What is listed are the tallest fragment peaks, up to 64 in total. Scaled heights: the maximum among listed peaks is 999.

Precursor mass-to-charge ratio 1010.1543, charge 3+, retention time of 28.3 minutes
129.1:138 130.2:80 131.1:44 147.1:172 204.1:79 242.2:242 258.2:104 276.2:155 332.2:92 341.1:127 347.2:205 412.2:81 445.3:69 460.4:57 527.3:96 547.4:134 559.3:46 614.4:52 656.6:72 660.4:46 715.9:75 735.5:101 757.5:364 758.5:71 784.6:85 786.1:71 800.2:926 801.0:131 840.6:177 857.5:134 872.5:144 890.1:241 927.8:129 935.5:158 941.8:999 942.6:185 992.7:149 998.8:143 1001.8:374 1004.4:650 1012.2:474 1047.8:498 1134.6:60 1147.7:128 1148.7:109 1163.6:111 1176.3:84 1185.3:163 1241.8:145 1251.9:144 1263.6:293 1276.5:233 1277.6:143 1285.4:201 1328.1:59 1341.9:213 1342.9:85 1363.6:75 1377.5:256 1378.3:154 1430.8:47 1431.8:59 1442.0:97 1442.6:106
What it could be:
1) ALARDQANEGRESAEPGEPDSSTLSLAEK (99%)
Elemental formula: C123H202N38O51 | Calculated mass: 3027.4381 Da | Precursor mass error: +1.0 ppm | Intensity explained: 58% | Cleavages seen: 15 of 28 | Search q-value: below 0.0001 | From protein: Supervillin (Svil, Q8K4L3) | Neutral mass: 3027.441 Da
Fragment assignments:
y(1)-H2O 129.1
y(1) 147.1
y(2)-H2O 258.2
y(2) 276.2
y(3) 347.2
b(4) 412.2
y(4) 460.4
b(5) 527.3
y(5) 547.4
b(12)++ 656.6
y(6) 660.4
y(14)++ 715.9
b(14)++ 735.5
b(15)++ 800.2
y(9) 935.5
b(18)++ 941.8
y(19)++ 1001.8
prec-H2O+++ 1004.4
b(20)++ 1047.8
b(22)++ 1134.6
y(11) 1147.7
y(11) 13C 1148.7
b(23)++ 1185.3
b(24)++ 1241.8
y(24)++ 1251.9
b(25)++ 1285.4
b(26)++ 1341.9
b(27)++ 1377.5
y(14) 1430.8
b(28)++ 1442.0

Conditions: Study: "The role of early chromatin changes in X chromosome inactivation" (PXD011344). The sample originates from Mus musculus. The study examines the order of chromatin and transcription changes during X chromosome loss of activity, induced by doxycycline-driven Xist expression in female mouse embryonic stem cells. To find HDAC3 interaction partners, anti-FLAG immunoprecipitations from endogenously 3xFLAG-tagged HDAC3 cells were compared with untagged parental cells by label-free mass spectrometry, in five replicates each. Conditions of this sample: strain: TX1072 female embryonic stem cell line or derived clone; material: embryonic stem cell nuclear extract; extract: anti-FLAG immunoprecipitation, on-bead digest. Cleaved with trypsin. Data were collected with HCD fragmentation on Orbitrap Fusion. Fragments were measured at unit resolution, so match them within 0.5 m/z.